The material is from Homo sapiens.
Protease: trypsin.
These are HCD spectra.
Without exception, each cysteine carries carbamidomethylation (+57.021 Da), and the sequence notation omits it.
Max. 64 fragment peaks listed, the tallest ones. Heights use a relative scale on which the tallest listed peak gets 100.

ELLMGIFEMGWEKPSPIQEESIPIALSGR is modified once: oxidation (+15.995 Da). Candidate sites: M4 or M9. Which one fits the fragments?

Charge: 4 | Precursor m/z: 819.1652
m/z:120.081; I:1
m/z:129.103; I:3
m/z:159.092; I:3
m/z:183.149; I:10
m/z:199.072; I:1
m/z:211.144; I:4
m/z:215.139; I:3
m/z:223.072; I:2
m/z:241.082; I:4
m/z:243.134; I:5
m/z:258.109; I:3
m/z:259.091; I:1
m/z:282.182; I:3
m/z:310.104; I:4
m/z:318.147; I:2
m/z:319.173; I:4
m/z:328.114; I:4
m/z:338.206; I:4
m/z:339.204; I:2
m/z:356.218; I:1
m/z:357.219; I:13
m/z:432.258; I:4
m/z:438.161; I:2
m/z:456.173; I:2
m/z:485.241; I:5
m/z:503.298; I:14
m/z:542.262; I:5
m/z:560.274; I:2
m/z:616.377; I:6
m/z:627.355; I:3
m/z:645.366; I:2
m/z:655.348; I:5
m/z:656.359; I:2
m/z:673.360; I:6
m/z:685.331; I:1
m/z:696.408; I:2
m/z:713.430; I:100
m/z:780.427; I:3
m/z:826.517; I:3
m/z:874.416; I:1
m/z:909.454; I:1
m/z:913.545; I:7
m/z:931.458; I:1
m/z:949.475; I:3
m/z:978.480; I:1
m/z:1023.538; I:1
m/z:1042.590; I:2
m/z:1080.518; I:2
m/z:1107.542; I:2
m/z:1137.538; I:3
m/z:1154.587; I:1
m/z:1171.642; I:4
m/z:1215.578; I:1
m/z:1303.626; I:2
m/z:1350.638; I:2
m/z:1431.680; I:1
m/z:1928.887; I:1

M4, not M9, is consistent with b(5) at 560.274, b(6) at 673.360 and b(8) at 949.475. Position of the modification: M4. Written out: ELLM(+15.99)GIFEMGWEKPSPIQEESIPIALSGR.

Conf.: almost certain
Assignments:
713.430: y(7)
503.298: y(5)
357.219: y(7)^2
183.149: int. PI-CO
913.545: y(9)
673.360: b(6)
616.377: y(6)
542.262: b(5)-H2O
655.348: b(6)-H2O
485.241: b(4)-H2O
243.134: b(2)
338.206: b(3)-H2O
1171.642: y(11)
211.144: int. PI
241.082: int. EE-H2O
432.258: y(4)
319.173: y(3)
826.517: y(8)
215.139: a(2)
282.182: int. PIA
949.475: b(8)
159.092: imm(W)
1137.538: b(10)
258.109: int. QE
318.147: int. LM(+15.99)G
1042.590: y(10)
645.366: a(6)
696.408: y(7)-NH3
560.274: b(5)
1107.542: b(19)-H2O^2
339.204: int. PIQ
1080.518: b(9)
356.218: b(3)
120.081: imm(F)
931.458: b(16)^2
1215.578: b(21)-H2O^2
874.416: b(15)-NH3^2
259.091: int. EE